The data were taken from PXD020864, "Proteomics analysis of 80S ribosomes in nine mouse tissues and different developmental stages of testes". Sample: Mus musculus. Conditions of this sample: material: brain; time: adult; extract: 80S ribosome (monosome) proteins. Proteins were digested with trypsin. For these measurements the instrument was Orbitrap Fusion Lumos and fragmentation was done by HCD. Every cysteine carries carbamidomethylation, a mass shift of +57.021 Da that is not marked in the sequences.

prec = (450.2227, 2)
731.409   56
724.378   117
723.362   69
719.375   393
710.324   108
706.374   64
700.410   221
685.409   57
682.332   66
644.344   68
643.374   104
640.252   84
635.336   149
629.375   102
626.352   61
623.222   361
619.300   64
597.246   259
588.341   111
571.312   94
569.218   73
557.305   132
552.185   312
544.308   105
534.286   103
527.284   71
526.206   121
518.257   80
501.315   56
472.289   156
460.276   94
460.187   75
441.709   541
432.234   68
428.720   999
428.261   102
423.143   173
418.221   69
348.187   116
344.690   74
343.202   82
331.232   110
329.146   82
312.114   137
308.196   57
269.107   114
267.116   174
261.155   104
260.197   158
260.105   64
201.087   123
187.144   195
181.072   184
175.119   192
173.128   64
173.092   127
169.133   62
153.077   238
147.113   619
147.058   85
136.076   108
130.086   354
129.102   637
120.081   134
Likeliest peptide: (carb)-HMQEALK - 0.90
Elemental formula: C37H62N12O12S | Calculated monoisotopic mass: 898.4331 Da | Share of listed intensity explained: 47% | Backbone bonds with an ion: 6 of 6 | Species: Mus musculus | Measured neutral mass: 898.431 Da | Order taken from the database: none
Ions assigned:
m/z 129.102: y1-H2O
m/z 130.086: y1-NH3
m/z 147.113: y1
m/z 153.077: a1
m/z 181.072: b1
m/z 260.197: y2
m/z 312.114: b2
m/z 329.146: QEA internal
m/z 331.232: y3
m/z 423.143: b3-NH3
m/z 441.709: prec-NH3++
m/z 460.187: MQEA internal
m/z 460.276: y4
m/z 552.185: b4-NH3
m/z 569.218: b4
m/z 571.312: y5-NH3
m/z 588.341: y5
m/z 623.222: b5-NH3
m/z 640.252: b5
m/z 719.375: y6